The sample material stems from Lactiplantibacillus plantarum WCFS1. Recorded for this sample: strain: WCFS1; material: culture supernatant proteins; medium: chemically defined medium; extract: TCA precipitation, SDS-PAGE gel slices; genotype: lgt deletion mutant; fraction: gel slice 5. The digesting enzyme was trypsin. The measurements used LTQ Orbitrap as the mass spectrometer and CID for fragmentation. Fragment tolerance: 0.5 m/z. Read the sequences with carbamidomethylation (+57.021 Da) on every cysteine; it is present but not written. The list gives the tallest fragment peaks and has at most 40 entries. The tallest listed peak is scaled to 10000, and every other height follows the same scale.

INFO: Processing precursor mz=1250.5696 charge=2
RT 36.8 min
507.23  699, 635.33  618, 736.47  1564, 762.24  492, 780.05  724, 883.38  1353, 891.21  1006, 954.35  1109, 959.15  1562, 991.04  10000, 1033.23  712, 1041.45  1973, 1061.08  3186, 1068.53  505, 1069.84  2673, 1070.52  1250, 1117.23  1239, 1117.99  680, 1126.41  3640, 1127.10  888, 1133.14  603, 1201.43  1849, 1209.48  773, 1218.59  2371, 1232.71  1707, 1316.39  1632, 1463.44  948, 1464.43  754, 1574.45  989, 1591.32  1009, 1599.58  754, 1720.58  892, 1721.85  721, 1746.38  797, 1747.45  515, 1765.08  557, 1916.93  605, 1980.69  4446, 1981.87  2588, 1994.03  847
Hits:
1) TFIGTPYEQM(+15.99)DCSAFTQAAFAK: 99%
Molecular formula: C111H162N26O36S2
Calculated monoisotopic mass: 2499.1086 Da
Error: +6.4 ppm
Explained intensity: 68%
Protein match: Extracellular protein,gamma-D-glutamate-meso-diaminopimelate muropeptidase (lp_3421, F9UUA0)
Protein positions: 273-294
Protein's organism: Lactiplantibacillus plantarum
Observed mass: 2499.125 Da
Stretches of unproven order: T1-F2, G4-T5, P6-Y7, E8-Q9, F15-T16, A18-K22
Peak identities:
| m/z | ion |
|---|---|
| 991.04 | y(17)^2 |
| 1980.69 | y(17) |
| 1126.41 | y(20)^2 |
| 1061.08 | y(19)-H2O^2 |
| 1069.84 | y(19)^2 |
| 1981.87 | y(17) iso1 |
| 1041.45 | y(10) |
| 1201.43 | y(11) |
| 1316.39 | y(12) |
| 883.38 | y(8) |
| 954.35 | y(9) |
| 891.21 | b(8)-H2O |
| 1574.45 | y(14)-NH3 |
| 1463.44 | y(13) |
| 1720.58 | y(15) |
| 1464.43 | y(13) iso1 |
| 1599.58 | b(14)-H2O |
| 507.23 | y(5) |
| 635.33 | y(6) |
| 762.24 | b(7)-H2O |